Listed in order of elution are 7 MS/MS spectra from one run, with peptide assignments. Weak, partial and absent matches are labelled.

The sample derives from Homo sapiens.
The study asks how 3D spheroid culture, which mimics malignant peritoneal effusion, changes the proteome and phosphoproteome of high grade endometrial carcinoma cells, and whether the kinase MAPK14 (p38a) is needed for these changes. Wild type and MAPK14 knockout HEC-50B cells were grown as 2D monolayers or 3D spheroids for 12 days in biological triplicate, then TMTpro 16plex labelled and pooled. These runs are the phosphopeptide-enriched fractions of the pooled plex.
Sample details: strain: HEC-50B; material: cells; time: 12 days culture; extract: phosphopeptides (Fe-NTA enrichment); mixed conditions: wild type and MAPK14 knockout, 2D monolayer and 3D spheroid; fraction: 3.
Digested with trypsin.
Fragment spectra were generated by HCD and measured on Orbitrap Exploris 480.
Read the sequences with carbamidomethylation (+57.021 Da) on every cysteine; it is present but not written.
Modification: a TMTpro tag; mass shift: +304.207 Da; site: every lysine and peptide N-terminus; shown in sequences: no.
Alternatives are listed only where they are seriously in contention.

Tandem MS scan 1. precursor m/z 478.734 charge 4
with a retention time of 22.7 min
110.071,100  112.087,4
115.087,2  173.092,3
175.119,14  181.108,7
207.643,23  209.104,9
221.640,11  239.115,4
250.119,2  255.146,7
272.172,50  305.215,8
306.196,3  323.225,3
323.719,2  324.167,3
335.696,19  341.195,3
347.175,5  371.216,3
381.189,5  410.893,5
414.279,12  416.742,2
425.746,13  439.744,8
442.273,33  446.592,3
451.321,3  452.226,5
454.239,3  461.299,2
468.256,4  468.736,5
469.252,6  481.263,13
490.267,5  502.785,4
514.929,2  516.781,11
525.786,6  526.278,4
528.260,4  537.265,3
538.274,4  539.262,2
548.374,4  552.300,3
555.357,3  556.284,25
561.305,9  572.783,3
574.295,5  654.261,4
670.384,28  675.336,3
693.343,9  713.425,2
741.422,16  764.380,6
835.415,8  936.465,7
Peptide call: HLDAHTAAHSQS(+79.97)PR
Conf.: 98%
Alternatives: none found
Chemical formula: C71[13C]7H124N25[15N]2O27P; Protein: Isoform 8 of SUN domain-containing protein 1 (SUN1, O94901-9); Stretches of unproven order: S10-S12
Explained peaks:
110.071,100[imm(H)]  112.087,4[imm(R-NH3)]
115.087,2[unknown]  173.092,3[int. TA]
175.119,14[y1]  181.108,7[int. AH-CO]
207.643,23[unknown]  209.104,9[int. AH]
221.640,11[b1 2+]  239.115,4[int. HT]
250.119,2[unknown]  255.146,7[y2-NH3]
272.172,50[y2]  305.215,8[tag ion]
306.196,3[unknown]  323.225,3[unknown]
323.719,2[unknown]  324.167,3[unknown]
335.696,19[b3 2+]  341.195,3[y3-H3PO4]
347.175,5[y6-H3PO4 2+]  371.216,3[b4 2+]
381.189,5[int. AHTA]  410.893,5[unknown]
414.279,12[a1]  416.742,2[unknown]
425.746,13[unknown]  439.744,8[b5 2+]
442.273,33[b1]  446.592,3[unknown]
451.321,3[unknown]  452.226,5[unknown]
454.239,3[parent-H3PO4 4+]  461.299,2[unknown]
468.256,4[unknown]  468.736,5[y9-H3PO4 2+]
469.252,6[y4-H3PO4]  481.263,13[b6-H2O 2+]
490.267,5[b6 2+]  502.785,4[unknown]
514.929,2[unknown]  516.781,11[b7-H2O 2+]
525.786,6[b7 2+]  526.278,4[unknown]
528.260,4[unknown]  537.265,3[y10-H3PO4 2+]
538.274,4[unknown]  539.262,2[unknown]
548.374,4[unknown]  552.300,3[b8-H2O 2+]
555.357,3[b2]  556.284,25[y5-H3PO4]
561.305,9[b8 2+]  572.783,3[y11-H3PO4 2+]
574.295,5[unknown]  654.261,4[y5]
670.384,28[b3]  675.336,3[unknown]
693.343,9[y6-H3PO4]  713.425,2[a4]
741.422,16[b4]  764.380,6[y7-H3PO4]
835.415,8[y8-H3PO4]  936.465,7[y9-H3PO4]

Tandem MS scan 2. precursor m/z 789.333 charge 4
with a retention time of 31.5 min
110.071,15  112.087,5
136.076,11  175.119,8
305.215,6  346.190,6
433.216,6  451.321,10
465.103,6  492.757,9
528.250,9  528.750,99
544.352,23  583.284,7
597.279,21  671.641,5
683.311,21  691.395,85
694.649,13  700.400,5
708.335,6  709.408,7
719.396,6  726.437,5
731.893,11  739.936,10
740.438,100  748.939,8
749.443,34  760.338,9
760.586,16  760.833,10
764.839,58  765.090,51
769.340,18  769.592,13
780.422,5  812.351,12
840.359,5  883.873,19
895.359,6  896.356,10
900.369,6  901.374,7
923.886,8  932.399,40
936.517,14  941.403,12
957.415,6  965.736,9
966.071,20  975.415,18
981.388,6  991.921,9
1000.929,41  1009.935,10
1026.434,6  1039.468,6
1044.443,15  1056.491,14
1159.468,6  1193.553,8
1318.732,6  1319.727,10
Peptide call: DRDYSDHPSGGSYRDS(+79.97)YESYGNSR
Conf.: 95%
Alternatives: none found
Chemical formula: C122[13C]7H186N37[15N]2O52P; Stretches of unproven order: D1-D3, Y4-D6, P8-D15, S19-Y20, G21-S23
Explained peaks:
110.071,15[imm(H)]  112.087,5[imm(R-NH3)]
136.076,11[imm(Y)]  175.119,8[y1]
305.215,6[tag ion]  346.190,6[b3 2+]
433.216,6[y4]  451.321,10[unknown]
465.103,6[unknown]  492.757,9[unknown]
528.250,9[unknown]  528.750,99[b6 2+]
544.352,23[unknown]  583.284,7[unknown]
597.279,21[b7 2+]  671.641,5[b15 3+]
683.311,21[y6]  691.395,85[unknown]
694.649,13[unknown]  700.400,5[unknown]
708.335,6[unknown]  709.408,7[unknown]
719.396,6[unknown]  726.437,5[unknown]
731.893,11[unknown]  739.936,10[unknown]
740.438,100[unknown]  748.939,8[unknown]
749.443,34[unknown]  760.338,9[unknown]
760.586,16[unknown]  760.833,10[unknown]
764.839,58[parent-H3PO4 4+]  765.090,51[parent-H3PO4 4+ iso1]
769.340,18[unknown]  769.592,13[unknown]
780.422,5[unknown]  812.351,12[y7]
840.359,5[y15-H3PO4 2+]  883.873,19[y16-H3PO4 2+]
895.359,6[unknown]  896.356,10[unknown]
900.369,6[unknown]  901.374,7[unknown]
923.886,8[unknown]  932.399,40[y17-H3PO4 2+]
936.517,14[unknown]  941.403,12[unknown]
957.415,6[y8-H2O]  965.736,9[unknown]
966.071,20[unknown]  975.415,18[y8]
981.388,6[y17 2+]  991.921,9[unknown]
1000.929,41[y18-H3PO4 2+]  1009.935,10[unknown]
1026.434,6[unknown]  1039.468,6[b6-NH3]
1044.443,15[y9-H3PO4]  1056.491,14[b6]
1159.468,6[y10-H3PO4]  1193.553,8[b7]
1318.732,6[unknown]  1319.727,10[unknown]

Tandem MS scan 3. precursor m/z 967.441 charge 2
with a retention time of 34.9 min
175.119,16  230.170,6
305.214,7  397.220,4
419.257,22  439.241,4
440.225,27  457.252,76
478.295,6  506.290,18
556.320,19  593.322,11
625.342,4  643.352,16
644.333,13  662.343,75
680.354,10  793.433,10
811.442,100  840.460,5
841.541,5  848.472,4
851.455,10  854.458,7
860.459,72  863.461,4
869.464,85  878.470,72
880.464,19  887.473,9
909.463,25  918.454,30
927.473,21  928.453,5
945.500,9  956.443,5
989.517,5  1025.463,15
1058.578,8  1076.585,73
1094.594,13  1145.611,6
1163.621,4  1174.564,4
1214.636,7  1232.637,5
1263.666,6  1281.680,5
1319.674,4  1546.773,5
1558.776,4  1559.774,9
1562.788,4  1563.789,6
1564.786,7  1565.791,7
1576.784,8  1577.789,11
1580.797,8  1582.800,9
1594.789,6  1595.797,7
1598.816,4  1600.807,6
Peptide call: NSSS(+79.97)PVS(+79.97)PASVPGQR
Conf.: 90%
Alternatives: NSS(+79.97)SPVS(+79.97)PASVPGQR (5%)
Chemical formula: C68[13C]7H127N21[15N]2O32P2; Protein: Probable E3 ubiquitin-protein ligase IRF2BPL (IRF2BPL, Q9H1B7); Stretches of unproven order: P5-V6, P8-A9, P12-Q14
Explained peaks, assuming the first:
175.119,16[y1]  230.170,6[unknown]
305.214,7[tag ion]  397.220,4[y8-H2O 2+]
419.257,22[b1]  439.241,4[y4-H2O]
440.225,27[y4-NH3]  457.252,76[y4]
478.295,6[a2]  506.290,18[b2]
556.320,19[y5]  593.322,11[b3]
625.342,4[y6-H2O]  643.352,16[y6]
644.333,13[unknown]  662.343,75[b4-H3PO4]
680.354,10[unknown]  793.433,10[y8-H2O]
811.442,100[y8]  840.460,5[unknown]
841.541,5[unknown]  848.472,4[unknown]
851.455,10[unknown]  854.458,7[unknown]
860.459,72[unknown]  863.461,4[unknown]
869.464,85[unknown]  878.470,72[unknown]
880.464,19[y9-H3PO4]  887.473,9[unknown]
909.463,25[unknown]  918.454,30[parent-H3PO4 2+]
927.473,21[unknown]  928.453,5[unknown]
945.500,9[unknown]  956.443,5[b6]
989.517,5[unknown]  1025.463,15[b7-H3PO4]
1058.578,8[unknown]  1076.585,73[y11-H3PO4]
1094.594,13[unknown]  1145.611,6[unknown]
1163.621,4[unknown]  1174.564,4[y11]
1214.636,7[unknown]  1232.637,5[unknown]
1263.666,6[unknown]  1281.680,5[unknown]
1319.674,4[unknown]  1546.773,5[unknown]
1558.776,4[unknown]  1559.774,9[unknown]
1562.788,4[unknown]  1563.789,6[unknown]
1564.786,7[unknown]  1565.791,7[unknown]
1576.784,8[unknown]  1577.789,11[unknown]
1580.797,8[unknown]  1582.800,9[unknown]
1594.789,6[unknown]  1595.797,7[unknown]
1598.816,4[unknown]  1600.807,6[unknown]

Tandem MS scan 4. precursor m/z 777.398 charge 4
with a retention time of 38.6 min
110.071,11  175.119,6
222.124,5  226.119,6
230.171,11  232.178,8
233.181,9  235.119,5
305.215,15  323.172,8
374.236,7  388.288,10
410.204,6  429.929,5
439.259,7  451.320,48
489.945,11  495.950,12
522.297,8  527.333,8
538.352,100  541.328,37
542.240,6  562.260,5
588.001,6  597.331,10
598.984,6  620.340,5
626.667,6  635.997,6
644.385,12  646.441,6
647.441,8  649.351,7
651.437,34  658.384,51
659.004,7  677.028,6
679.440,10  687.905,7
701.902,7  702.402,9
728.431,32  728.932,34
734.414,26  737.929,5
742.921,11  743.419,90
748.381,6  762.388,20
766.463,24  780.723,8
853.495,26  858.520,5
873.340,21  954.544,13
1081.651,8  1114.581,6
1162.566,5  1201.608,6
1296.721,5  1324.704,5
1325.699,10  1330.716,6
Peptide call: QSEKPHST(+79.97)PPQSCTSDLSK
Conf.: 95%
Alternatives: none found
Chemical formula: C110[13C]21H216N29[15N]6O46PS; Protein: Msx2-interacting protein (SPEN, Q96T58); Stretches of unproven order: Q1-E3, P5-H6, P9-Q11
Explained peaks:
110.071,11[imm(H)]  175.119,6[unknown]
222.124,5[unknown]  226.119,6[int. PQ]
230.171,11[unknown]  232.178,8[unknown]
233.181,9[unknown]  235.119,5[int. PH]
305.215,15[tag ion]  323.172,8[int. PPQ]
374.236,7[unknown]  388.288,10[unknown]
410.204,6[int. PPQS]  429.929,5[unknown]
439.259,7[b6 3+]  451.320,48[y1]
489.945,11[unknown]  495.950,12[unknown]
522.297,8[unknown]  527.333,8[unknown]
538.352,100[y2]  541.328,37[b4 2+]
542.240,6[unknown]  562.260,5[unknown]
588.001,6[unknown]  597.331,10[unknown]
598.984,6[unknown]  620.340,5[unknown]
626.667,6[unknown]  635.997,6[b11 3+]
644.385,12[unknown]  646.441,6[unknown]
647.441,8[unknown]  649.351,7[b3]
651.437,34[y3]  658.384,51[b6 2+]
659.004,7[unknown]  677.028,6[unknown]
679.440,10[unknown]  687.905,7[unknown]
701.902,7[b7 2+]  702.402,9[b7 2+ iso1]
728.431,32[unknown]  728.932,34[unknown]
734.414,26[unknown]  737.929,5[unknown]
742.921,11[unknown]  743.419,90[b8-H3PO4 2+]
748.381,6[unknown]  762.388,20[y11 2+]
766.463,24[y4]  780.723,8[unknown]
853.495,26[y5]  858.520,5[unknown]
873.340,21[unknown]  954.544,13[y6]
1081.651,8[b4]  1114.581,6[y7]
1162.566,5[unknown]  1201.608,6[y8]
1296.721,5[unknown]  1324.704,5[unknown]
1325.699,10[unknown]  1330.716,6[unknown]

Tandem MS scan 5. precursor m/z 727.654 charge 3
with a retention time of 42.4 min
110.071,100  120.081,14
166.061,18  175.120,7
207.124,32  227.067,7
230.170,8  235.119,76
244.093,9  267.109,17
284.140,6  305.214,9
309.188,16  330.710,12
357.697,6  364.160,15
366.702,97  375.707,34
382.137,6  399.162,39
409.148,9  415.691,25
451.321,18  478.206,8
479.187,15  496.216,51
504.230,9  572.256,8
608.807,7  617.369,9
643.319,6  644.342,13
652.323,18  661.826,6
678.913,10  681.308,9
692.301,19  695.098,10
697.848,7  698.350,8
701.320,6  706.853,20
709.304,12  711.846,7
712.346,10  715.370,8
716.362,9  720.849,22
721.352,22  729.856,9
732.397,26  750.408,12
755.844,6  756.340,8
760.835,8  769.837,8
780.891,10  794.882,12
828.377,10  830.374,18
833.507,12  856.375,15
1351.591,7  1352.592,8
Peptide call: RSS(+79.97)DPWSNSHFPHEN
Conf.: 65%
Alternatives: RS(+79.97)SDPWSNSHFPHEN (30%)
Protein: Transmembrane protein 131 (TMEM131, Q92545)
Explained peaks, assuming the first:
110.071,100[imm(H)]  120.081,14[imm(F)]
166.061,18[unknown]  175.120,7[unknown]
207.124,32[int. PH-CO]  227.067,7[unknown]
230.170,8[unknown]  235.119,76[int. PH]
244.093,9[y2-H2O]  267.109,17[int. HE]
284.140,6[int. PW]  305.214,9[tag ion]
309.188,16[b3-H3PO4 2+]  330.710,12[unknown]
357.697,6[unknown]  364.160,15[int. PHE]
366.702,97[b4-H3PO4 2+]  375.707,34[unknown]
382.137,6[y3-NH3]  399.162,39[y3]
409.148,9[unknown]  415.691,25[b4 2+]
451.321,18[unknown]  478.206,8[y4-H2O]
479.187,15[y4-NH3]  496.216,51[y4]
504.230,9[unknown]  572.256,8[unknown]
608.807,7[b8-H3PO4 2+]  617.369,9[b3-H3PO4]
643.319,6[unknown]  644.342,13[unknown]
652.323,18[b9-H3PO4 2+]  661.826,6[unknown]
678.913,10[unknown]  681.308,9[unknown]
692.301,19[b9-H2O 2+]  695.098,10[unknown]
697.848,7[unknown]  698.350,8[unknown]
701.320,6[unknown]  706.853,20[unknown]
709.304,12[int. PWSNSH]  711.846,7[unknown]
712.346,10[unknown]  715.370,8[unknown]
716.362,9[unknown]  720.849,22[b10-H3PO4 2+]
721.352,22[b10-H3PO4 2+ iso1]  729.856,9[unknown]
732.397,26[b4-H3PO4]  750.408,12[unknown]
755.844,6[unknown]  756.340,8[unknown]
760.835,8[b10-H2O 2+]  769.837,8[b10 2+]
780.891,10[unknown]  794.882,12[unknown]
828.377,10[unknown]  830.374,18[b4]
833.507,12[unknown]  856.375,15[unknown]
1351.591,7[y11]  1352.592,8[y11 iso1]

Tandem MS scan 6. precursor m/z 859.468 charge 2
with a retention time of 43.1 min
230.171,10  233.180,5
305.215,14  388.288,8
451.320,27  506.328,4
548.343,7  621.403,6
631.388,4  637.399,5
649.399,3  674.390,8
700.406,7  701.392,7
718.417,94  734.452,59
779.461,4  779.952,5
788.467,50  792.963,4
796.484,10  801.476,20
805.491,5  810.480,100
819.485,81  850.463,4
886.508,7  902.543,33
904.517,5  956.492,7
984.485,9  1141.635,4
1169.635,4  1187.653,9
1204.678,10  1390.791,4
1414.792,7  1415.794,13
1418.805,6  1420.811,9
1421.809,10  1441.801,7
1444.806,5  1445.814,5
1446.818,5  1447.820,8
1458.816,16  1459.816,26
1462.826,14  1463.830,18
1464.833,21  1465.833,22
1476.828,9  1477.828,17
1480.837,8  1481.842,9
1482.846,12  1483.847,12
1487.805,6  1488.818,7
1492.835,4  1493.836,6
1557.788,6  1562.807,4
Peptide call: SRTS(+79.97)PAPWK
Conf.: 95%
Alternatives: none found
Chemical formula: C62[13C]14H123N16[15N]4O22P; Protein: Serine/arginine repetitive matrix protein 2 (SRRM2, Q9UQ35); Stretches of unproven order: S1-R2
Explained peaks:
230.171,10[unknown]  233.180,5[unknown]
305.215,14[tag ion]  388.288,8[unknown]
451.320,27[y1]  506.328,4[unknown]
548.343,7[b2]  621.403,6[a3]
631.388,4[b3-H2O]  637.399,5[y2]
649.399,3[b3]  674.390,8[unknown]
700.406,7[unknown]  701.392,7[unknown]
718.417,94[b4-H3PO4]  734.452,59[y3]
779.461,4[unknown]  779.952,5[unknown]
788.467,50[y4-NH3]  792.963,4[unknown]
796.484,10[unknown]  801.476,20[unknown]
805.491,5[y4]  810.480,100[parent-H3PO4 2+]
819.485,81[unknown]  850.463,4[parent-H2O 2+]
886.508,7[b6-H3PO4]  902.543,33[y5]
904.517,5[unknown]  956.492,7[a6]
984.485,9[b6]  1141.635,4[unknown]
1169.635,4[b8-H3PO4]  1187.653,9[unknown]
1204.678,10[unknown]  1390.791,4[unknown]
1414.792,7[unknown]  1415.794,13[unknown]
1418.805,6[unknown]  1420.811,9[unknown]
1421.809,10[unknown]  1441.801,7[unknown]
1444.806,5[unknown]  1445.814,5[unknown]
1446.818,5[unknown]  1447.820,8[unknown]
1458.816,16[unknown]  1459.816,26[unknown]
1462.826,14[unknown]  1463.830,18[unknown]
1464.833,21[unknown]  1465.833,22[unknown]
1476.828,9[unknown]  1477.828,17[unknown]
1480.837,8[unknown]  1481.842,9[unknown]
1482.846,12[unknown]  1483.847,12[unknown]
1487.805,6[unknown]  1488.818,7[unknown]
1492.835,4[unknown]  1493.836,6[unknown]
1557.788,6[unknown]  1562.807,4[unknown]

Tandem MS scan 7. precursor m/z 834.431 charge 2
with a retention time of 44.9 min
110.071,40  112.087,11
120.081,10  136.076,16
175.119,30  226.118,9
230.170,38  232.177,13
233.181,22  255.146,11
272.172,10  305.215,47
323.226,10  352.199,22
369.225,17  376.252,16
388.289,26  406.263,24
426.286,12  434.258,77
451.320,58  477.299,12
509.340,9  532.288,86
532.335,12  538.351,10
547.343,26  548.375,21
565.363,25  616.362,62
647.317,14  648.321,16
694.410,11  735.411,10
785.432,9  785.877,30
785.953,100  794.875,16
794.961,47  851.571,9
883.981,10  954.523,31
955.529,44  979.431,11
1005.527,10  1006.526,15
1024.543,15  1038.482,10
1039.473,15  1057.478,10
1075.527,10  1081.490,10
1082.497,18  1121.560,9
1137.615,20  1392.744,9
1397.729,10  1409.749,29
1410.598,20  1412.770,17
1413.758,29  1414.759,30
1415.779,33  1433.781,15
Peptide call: EIS(+79.97)PYENK
Conf.: 99%
Alternatives: none found
Chemical formula: C59[13C]14H117N12[15N]4O25P; Protein: Outer kinetochore KNL1 complex subunit KNL1 (KNL1, Q8NG31); Stretches of unproven order: P4-Y5
Explained peaks:
110.071,40[unknown]  112.087,11[unknown]
120.081,10[unknown]  136.076,16[imm(Y)]
175.119,30[unknown]  226.118,9[unknown]
230.170,38[unknown]  232.177,13[unknown]
233.181,22[unknown]  255.146,11[unknown]
272.172,10[unknown]  305.215,47[tag ion]
323.226,10[unknown]  352.199,22[unknown]
369.225,17[unknown]  376.252,16[unknown]
388.289,26[unknown]  406.263,24[a1]
426.286,12[unknown]  434.258,77[b1]
451.320,58[y1]  477.299,12[unknown]
509.340,9[unknown]  532.288,86[unknown]
532.335,12[unknown]  538.351,10[unknown]
547.343,26[b2]  548.375,21[unknown]
565.363,25[y2]  616.362,62[b3-H3PO4]
647.317,14[unknown]  648.321,16[unknown]
694.410,11[y3]  735.411,10[unknown]
785.432,9[unknown]  785.877,30[unknown]
785.953,100[unknown]  794.875,16[unknown]
794.961,47[unknown]  851.571,9[unknown]
883.981,10[unknown]  954.523,31[y5]
955.529,44[unknown]  979.431,11[unknown]
1005.527,10[b6-H3PO4]  1006.526,15[unknown]
1024.543,15[unknown]  1038.482,10[unknown]
1039.473,15[unknown]  1057.478,10[unknown]
1075.527,10[unknown]  1081.490,10[unknown]
1082.497,18[unknown]  1121.560,9[unknown]
1137.615,20[unknown]  1392.744,9[unknown]
1397.729,10[unknown]  1409.749,29[unknown]
1410.598,20[unknown]  1412.770,17[unknown]
1413.758,29[unknown]  1414.759,30[unknown]
1415.779,33[unknown]  1433.781,15[unknown]